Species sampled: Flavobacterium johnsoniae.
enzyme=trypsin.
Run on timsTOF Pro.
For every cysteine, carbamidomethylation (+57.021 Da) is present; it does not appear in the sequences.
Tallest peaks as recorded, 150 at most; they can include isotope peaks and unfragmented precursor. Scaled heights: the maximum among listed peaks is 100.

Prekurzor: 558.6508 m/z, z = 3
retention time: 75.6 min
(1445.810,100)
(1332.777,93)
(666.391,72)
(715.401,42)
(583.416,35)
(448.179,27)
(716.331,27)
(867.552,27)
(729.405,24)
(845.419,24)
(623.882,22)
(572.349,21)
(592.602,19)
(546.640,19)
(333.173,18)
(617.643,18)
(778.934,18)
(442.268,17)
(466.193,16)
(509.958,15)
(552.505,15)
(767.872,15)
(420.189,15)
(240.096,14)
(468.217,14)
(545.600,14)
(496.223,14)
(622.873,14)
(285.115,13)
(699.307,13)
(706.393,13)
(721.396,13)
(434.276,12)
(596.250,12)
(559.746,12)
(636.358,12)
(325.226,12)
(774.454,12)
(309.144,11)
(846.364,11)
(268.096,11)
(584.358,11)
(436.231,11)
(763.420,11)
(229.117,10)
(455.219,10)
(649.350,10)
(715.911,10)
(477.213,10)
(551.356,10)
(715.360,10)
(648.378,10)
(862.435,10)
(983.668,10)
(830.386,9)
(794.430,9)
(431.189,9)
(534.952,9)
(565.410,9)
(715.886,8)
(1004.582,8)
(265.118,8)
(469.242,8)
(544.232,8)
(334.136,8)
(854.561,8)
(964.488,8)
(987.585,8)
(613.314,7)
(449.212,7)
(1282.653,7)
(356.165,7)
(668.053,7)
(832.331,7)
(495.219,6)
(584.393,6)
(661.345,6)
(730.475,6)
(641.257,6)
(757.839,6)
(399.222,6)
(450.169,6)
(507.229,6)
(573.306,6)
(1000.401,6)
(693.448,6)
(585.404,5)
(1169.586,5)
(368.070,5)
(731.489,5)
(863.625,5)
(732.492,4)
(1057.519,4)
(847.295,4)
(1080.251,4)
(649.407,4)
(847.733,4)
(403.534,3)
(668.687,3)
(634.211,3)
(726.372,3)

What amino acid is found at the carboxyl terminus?
Lysine, written K.

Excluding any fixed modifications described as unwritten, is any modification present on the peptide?
No, none to report.

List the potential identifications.
EVNSTYIHFPLLLK
Reliability: 0.90
Lower-ranked matches: -

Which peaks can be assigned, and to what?
1445.810 (y12); 666.391 (y11^2+); 583.416 (y5); 867.552 (y7); 572.349 (y9^2+); 466.193 (int NSTY); 622.873 (y10^2+); 434.276 (y7^2+); 229.117 (b2)

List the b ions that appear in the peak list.
b2.